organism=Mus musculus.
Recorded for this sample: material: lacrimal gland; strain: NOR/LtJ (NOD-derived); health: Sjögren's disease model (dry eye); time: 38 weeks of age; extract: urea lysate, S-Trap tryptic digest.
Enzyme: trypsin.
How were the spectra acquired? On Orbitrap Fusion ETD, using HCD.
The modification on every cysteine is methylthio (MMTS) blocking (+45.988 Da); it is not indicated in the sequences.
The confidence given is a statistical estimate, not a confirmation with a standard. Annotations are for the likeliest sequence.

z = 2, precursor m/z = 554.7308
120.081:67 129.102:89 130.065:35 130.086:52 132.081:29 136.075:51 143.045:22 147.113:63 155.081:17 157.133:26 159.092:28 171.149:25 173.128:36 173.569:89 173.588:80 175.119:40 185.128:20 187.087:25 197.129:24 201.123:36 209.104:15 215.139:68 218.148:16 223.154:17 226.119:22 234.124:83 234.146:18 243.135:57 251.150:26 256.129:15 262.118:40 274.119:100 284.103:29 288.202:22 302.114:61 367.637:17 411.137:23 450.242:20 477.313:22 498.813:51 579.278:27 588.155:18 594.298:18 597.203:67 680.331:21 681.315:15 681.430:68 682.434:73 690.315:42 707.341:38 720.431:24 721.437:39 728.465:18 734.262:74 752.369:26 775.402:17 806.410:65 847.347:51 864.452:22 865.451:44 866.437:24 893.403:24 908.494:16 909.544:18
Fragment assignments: 147.11 y1+ +K; 411.14 y3+ +CD; 597.20 y5+ +AD; 734.26 y6+ +H; 367.64 y6++; 847.35 y7+ +L; 262.12 b2+ +NF; 129.10 y1-H2O+; 130.09 y1-NH3+; 234.12 a2+; 120.08 imm F
Candidates, best first:
1. NFLHADCDK (prob. 0.99)
Modifications: only the fixed ones; Chemical formula: C46H69N13O15S2; Monoisotopic mass: 1107.4478 Da; Precursor error: -0.6 ppm; Matched intensity: 26%; Bonds covered: 5 of 8; Source protein: Endoplasmic reticulum resident protein 44 (Erp44, Q9D1Q6); Protein's organism: Mus musculus; Residues whose order the peaks leave open: N1-F2, A5-D6, C7-D8